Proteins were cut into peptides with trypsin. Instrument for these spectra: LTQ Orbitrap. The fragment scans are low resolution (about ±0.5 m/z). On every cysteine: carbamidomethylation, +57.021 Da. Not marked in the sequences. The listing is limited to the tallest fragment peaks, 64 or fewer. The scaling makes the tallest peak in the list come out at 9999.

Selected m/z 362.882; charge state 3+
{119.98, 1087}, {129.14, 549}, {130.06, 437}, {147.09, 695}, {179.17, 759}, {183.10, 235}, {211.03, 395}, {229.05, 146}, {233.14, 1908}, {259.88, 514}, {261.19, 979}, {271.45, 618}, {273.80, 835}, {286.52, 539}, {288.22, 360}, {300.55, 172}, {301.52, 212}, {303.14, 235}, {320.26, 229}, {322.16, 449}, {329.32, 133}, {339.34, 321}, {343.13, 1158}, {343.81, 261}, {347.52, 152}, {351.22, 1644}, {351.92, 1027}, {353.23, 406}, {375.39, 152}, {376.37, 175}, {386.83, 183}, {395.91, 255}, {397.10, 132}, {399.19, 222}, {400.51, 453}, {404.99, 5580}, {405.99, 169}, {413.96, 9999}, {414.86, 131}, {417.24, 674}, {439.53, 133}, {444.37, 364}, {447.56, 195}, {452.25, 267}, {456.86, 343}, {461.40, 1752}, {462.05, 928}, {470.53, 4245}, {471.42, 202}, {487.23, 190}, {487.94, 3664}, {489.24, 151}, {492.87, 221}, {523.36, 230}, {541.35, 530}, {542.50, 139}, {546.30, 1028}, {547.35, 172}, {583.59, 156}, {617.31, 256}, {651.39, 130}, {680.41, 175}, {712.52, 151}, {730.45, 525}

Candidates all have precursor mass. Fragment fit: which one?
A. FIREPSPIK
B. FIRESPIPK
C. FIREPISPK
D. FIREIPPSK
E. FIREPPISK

A, that is, FIREPSPIK. The matched b and y ions number 14 for A, 11 for B, 11 for C, 9 for D and 12 for E.

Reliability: very high
Interpreted peaks:
y1-H2O: 129.14
y1: 147.09
y3++: 179.17
a2: 233.14
b2: 261.19
b4++: 273.80
b5++: 322.16
y7++: 413.96
b3: 417.24
y4: 444.37
y8-H2O++: 461.40
b8-H2O++ or y8-NH3++: 462.05
y8++: 470.53
y5-H2O: 523.36
y5: 541.35
y5 M+1: 542.50
b4: 546.30
b4 M+1: 547.35
b6: 730.45